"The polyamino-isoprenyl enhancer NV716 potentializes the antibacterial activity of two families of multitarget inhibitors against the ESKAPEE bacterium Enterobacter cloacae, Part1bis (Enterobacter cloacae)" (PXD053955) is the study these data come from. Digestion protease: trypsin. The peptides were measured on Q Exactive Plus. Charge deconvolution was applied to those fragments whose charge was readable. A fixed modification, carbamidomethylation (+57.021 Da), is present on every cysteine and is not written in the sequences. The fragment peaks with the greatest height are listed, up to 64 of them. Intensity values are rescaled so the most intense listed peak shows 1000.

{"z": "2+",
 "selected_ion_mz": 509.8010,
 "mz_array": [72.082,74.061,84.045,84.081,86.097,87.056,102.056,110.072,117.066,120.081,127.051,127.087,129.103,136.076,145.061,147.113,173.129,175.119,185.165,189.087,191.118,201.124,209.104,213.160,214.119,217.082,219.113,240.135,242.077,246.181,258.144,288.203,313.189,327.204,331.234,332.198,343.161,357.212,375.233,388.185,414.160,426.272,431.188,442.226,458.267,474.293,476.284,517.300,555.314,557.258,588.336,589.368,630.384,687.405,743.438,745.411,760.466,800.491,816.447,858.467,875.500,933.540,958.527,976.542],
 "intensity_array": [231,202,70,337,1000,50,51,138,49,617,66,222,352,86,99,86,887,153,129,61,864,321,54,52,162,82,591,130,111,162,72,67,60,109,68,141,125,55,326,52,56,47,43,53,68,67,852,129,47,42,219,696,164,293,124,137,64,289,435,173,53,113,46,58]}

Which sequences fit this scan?
AFLVNVEKV
Estimated confidence: secure, 99%

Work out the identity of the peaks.
86.097 L/I immonium; 191.118 a2; 120.081 F immonium; 219.113 b2; 84.081 K-NH3 immonium; 687.405 y6; 800.491 y7; 72.082 V immonium; 588.336 y5; 246.181 y2; 332.198 b3; 343.161 internal-NVE; 327.204 internal-LVN; 84.045 E-H2O immonium; 474.293 y4; 313.189 internal-VNV; 357.212 y3-H2O; 102.056 E immonium; 87.056 N immonium; 426.272 internal-LVNV

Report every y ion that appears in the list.
y2, y4, y5, y6 and y7.

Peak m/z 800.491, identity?
The identity of the m/z 800.491 peak is y7: the last 7 residues (LVNVEKV), charge 1+.